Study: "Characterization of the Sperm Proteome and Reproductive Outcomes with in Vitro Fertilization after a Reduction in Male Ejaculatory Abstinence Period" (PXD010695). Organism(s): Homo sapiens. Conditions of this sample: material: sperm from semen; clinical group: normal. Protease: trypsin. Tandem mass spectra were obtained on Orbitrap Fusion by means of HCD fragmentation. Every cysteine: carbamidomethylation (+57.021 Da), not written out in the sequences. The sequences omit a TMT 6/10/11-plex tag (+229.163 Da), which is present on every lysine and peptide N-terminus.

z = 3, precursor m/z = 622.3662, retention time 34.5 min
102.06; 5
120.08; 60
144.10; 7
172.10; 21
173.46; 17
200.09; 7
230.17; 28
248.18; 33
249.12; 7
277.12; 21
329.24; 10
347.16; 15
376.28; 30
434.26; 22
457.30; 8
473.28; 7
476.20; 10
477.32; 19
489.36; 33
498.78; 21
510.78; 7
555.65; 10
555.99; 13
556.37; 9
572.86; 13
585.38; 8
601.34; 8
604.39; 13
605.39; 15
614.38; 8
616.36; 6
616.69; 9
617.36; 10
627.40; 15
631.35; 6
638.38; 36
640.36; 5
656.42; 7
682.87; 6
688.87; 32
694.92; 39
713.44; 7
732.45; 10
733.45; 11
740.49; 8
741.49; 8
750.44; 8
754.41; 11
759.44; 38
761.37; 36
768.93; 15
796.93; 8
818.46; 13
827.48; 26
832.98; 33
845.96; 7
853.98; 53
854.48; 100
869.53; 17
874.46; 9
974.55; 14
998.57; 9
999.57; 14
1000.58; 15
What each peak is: no ion series assigned
Shortlist: unidentified
Observed mass: 1864.077 Da